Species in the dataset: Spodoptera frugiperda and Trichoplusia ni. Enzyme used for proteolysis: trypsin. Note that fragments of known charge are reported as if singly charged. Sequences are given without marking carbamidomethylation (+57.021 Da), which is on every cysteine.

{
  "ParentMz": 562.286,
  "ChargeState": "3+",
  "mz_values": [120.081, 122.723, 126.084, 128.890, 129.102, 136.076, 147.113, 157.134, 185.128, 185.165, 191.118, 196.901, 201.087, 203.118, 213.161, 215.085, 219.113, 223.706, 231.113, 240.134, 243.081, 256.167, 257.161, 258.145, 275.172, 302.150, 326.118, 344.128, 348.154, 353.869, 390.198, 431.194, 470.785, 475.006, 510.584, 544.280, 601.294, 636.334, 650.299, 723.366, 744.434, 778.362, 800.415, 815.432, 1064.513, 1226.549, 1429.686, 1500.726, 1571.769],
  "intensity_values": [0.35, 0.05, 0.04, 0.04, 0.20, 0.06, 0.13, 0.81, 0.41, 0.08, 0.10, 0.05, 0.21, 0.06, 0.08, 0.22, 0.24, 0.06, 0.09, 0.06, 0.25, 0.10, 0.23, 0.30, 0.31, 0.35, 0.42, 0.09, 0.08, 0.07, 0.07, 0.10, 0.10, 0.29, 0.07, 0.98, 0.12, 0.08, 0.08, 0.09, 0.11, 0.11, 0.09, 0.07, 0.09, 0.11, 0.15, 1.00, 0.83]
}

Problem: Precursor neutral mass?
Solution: Taking the proton mass 1.00728 off the m/z and then multiplying by 3 gives 1683.836 Da.

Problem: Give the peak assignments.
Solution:
| m/z | ion |
|---|---|
| 147.113 | y1 +K |
| 275.172 | y2 +Q |
| 390.198 | y3 +D |
| 636.334 | y5 +FV |
| 723.366 | y6 +S |
| 1064.513 | y9 +GHF |
| 601.294 | y10 2+ +H |
| 1429.686 | y12 +ID |
| 1500.726 | y13 +A |
| 1571.769 | y14 +A |
| 185.128 | b2 +LA |
| 256.167 | b3 +A |
| 129.102 | y1-H2O |
| 257.161 | y2-H2O |
| 258.145 | y2-NH3 |
| 650.299 | y11-NH3 2+ |
| 157.134 | a2 |
| 120.081 | imm(F) |

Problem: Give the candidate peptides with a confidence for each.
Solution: LAAIDHGHFSFVDQK
ID confidence: 99%
Other possibilities: n/a

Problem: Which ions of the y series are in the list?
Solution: y1, y2, y3, y5, y6, y9, y10, y12, y13 and y14.

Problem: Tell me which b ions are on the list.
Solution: b2 and b3.

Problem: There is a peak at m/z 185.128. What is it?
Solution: m/z 185.128 is assigned as b2, that is, the first 2 residues (LA), charge 1+.